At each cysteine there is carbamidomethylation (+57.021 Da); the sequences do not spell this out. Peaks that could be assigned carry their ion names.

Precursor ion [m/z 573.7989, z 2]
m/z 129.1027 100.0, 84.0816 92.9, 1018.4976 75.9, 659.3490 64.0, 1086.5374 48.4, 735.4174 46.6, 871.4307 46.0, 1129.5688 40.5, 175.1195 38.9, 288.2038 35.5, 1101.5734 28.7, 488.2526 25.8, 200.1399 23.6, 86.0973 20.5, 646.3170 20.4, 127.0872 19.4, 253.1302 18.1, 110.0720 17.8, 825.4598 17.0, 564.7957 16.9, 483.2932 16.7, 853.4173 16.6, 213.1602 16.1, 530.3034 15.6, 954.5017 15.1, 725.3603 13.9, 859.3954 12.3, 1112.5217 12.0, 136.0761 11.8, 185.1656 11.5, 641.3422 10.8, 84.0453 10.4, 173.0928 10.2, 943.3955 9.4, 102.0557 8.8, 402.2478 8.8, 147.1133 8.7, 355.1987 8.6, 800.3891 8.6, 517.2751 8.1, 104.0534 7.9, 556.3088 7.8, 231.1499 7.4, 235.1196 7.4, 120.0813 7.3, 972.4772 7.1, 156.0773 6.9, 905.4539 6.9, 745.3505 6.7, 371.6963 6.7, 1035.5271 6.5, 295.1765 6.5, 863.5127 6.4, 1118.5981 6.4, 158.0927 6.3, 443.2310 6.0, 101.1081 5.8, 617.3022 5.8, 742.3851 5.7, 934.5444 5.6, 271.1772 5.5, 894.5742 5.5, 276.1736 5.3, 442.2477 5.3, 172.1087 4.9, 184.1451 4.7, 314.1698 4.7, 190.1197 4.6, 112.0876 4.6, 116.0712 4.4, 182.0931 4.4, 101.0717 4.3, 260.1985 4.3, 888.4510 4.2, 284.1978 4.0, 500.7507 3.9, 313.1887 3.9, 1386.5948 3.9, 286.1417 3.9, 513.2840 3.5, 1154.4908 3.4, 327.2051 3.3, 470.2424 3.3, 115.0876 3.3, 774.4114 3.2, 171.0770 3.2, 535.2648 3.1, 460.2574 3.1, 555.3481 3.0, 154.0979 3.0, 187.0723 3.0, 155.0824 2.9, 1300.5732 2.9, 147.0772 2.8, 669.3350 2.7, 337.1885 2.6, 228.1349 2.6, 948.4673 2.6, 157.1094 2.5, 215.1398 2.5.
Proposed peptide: unknown

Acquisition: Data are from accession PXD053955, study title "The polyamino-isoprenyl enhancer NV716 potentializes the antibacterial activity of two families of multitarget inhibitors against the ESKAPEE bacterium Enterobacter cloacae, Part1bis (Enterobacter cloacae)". Species sampled: Enterobacter cloacae. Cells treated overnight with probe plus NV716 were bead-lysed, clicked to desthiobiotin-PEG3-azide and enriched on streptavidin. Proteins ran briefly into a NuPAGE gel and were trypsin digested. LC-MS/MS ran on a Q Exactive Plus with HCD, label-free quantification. Sample conditions: strain: ATCC 23355; material: cell lysate; extract: streptavidin enrichment of click-labelled proteins. Enzyme used for proteolysis: trypsin. Tandem mass spectra were obtained on Q Exactive Plus. Fragments with a clear isotope pattern were recalculated as singly charged ions.